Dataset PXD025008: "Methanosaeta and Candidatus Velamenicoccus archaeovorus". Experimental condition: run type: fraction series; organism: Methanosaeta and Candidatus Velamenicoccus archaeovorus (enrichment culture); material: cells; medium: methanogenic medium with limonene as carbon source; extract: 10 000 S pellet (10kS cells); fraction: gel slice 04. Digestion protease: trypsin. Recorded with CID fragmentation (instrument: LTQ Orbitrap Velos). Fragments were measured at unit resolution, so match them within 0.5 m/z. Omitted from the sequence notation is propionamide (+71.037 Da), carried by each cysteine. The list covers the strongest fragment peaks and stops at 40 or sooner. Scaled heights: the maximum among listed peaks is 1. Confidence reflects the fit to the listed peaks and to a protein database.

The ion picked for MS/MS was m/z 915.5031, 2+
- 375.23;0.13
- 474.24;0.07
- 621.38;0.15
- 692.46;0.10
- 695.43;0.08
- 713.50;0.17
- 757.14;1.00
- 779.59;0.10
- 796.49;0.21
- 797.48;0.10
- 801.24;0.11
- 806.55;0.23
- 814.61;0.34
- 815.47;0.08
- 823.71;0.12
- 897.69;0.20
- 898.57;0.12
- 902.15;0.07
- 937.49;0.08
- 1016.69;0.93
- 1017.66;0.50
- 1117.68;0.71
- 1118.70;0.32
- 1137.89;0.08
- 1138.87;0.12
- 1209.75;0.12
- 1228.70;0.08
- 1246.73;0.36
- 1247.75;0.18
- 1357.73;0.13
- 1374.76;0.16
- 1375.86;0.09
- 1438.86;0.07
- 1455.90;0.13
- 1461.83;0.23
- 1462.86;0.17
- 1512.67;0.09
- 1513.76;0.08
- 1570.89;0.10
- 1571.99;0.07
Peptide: IAALSQETPLNAFVDIK
Match confidence: 99%
Competing matches: -
PTMs: none; Elemental formula: C83H136N20O26; Calculated mass: 1828.9935 Da
Peak labels: y3 at 375.23, y4 at 474.24, y5 at 621.38, y6 at 692.46, b7-H2O at 695.43, b7 at 713.50, b8-H2O at 796.49, y7 at 806.55, b8 at 814.61, b8 M+1 at 815.47, y15^2 at 823.71, y9 at 1016.69, y9 M+1 at 1017.66, y10 at 1117.68, y10 M+1 at 1118.70, b12 at 1209.75, y11-H2O at 1228.70, y11 at 1246.73, y11 M+1 at 1247.75, y12-NH3 at 1357.73, y12 at 1374.76, y12 M+1 at 1375.86, b14-NH3 at 1438.86, b14 at 1455.90, y13 at 1461.83, y13 M+1 at 1462.86, b15 at 1570.89, b15 M+1 at 1571.99